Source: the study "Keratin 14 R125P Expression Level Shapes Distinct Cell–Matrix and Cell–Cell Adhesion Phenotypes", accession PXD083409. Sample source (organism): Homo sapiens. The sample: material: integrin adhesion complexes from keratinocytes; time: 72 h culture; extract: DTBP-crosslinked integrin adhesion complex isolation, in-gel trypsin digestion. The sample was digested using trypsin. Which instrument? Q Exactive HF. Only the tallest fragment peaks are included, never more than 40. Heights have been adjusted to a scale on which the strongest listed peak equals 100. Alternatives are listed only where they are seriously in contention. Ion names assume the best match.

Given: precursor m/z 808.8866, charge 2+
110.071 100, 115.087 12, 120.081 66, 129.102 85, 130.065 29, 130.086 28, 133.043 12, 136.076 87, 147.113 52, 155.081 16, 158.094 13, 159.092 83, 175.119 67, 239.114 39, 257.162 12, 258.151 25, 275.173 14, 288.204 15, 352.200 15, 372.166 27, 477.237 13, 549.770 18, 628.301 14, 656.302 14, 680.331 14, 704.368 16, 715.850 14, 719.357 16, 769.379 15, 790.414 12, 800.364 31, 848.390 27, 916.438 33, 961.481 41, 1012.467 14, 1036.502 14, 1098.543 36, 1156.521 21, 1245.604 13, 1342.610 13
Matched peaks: 147.11 [y1] | 275.17 [y2] | 719.36 [y6] | 848.39 [y7] | 961.48 [y8] | 1098.54 [y9] | 549.77 [y9 2+] | 1245.60 [y10] | 680.33 [y11 2+] | 715.85 [y12 2+] | 372.17 [b3] | 656.30 [b5] | 769.38 [b6] | 1012.47 [b8] | 1156.52 [b10] | 1342.61 [b11] | 129.10 [y1-H2O] | 130.09 [y1-NH3] | 257.16 [y2-H2O] | 258.15 [y2-NH3] | 628.30 [a5] | 800.36 [prec-NH3 2+] | 110.07 [H immonium] | 120.08 [F immonium] | 159.09 [W immonium]
Peptide call: WANFHLENSGWQK 0.99
Modifications: none; Backbone bonds with an ion: 11 of 12; Order not fixed by the main ion series: S9-G10